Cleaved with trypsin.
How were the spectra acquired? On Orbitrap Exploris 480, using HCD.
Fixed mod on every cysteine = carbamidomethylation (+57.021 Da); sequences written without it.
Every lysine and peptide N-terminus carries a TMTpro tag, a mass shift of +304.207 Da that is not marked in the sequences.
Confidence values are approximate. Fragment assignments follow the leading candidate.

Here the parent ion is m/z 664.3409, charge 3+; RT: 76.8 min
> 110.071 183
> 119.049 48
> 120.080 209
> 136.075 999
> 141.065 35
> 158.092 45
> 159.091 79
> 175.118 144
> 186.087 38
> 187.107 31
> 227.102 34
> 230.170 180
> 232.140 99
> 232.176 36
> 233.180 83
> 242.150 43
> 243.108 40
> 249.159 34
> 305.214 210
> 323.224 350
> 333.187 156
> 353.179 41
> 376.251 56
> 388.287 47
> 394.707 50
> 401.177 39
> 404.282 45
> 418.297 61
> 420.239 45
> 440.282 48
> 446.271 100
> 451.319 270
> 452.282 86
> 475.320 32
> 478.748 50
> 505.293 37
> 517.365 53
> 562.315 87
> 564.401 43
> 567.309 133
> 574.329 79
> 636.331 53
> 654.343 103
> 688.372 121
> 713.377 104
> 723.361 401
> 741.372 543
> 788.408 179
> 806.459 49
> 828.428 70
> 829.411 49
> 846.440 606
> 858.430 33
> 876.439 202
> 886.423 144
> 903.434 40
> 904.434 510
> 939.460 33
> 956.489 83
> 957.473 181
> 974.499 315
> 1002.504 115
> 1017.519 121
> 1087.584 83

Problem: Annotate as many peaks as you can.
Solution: 175.12 [y1], 232.14 [y2], 333.19 [y3], 446.27 [y4], 574.33 [y5], 688.37 [y6], 846.44 [y8], 974.50 [y9], 1087.58 [y10], 452.28 [b1], 567.31 [b2], 654.34 [b3], 741.37 [b4], 904.43 [b5], 1017.52 [b6], 158.09 [y1-17], 828.43 [y8-18], 829.41 [y8-17], 956.49 [y9-18], 957.47 [y9-17], 478.75 [y9-18(2+)], 636.33 [b3-18], 723.36 [b4-18], 886.42 [b5-18], 713.38 [a4], 876.44 [a5], 186.09 [int. QG], 242.15 [int. LQ], 243.11 [int. NQ], 401.18 [int. QGTN], 120.08 [imm. F], 136.08 [imm. Y], 305.21 [whole tag]

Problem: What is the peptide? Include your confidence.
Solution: FN[Deamidated]SSYLQGTNQITGR
Reliability: secure, 99%

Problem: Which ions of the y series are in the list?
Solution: y1, y2, y3, y4, y5, y6, y8, y9 and y10.

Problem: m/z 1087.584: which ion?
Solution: m/z 1087.584 is due to y10, that is, the last 10 residues (LQGTNQITGR), charge 1+.

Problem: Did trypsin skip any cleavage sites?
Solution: There are none.

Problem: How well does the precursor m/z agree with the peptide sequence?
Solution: With a calculated m/z of 664.3433, the error comes to -3.6 ppm.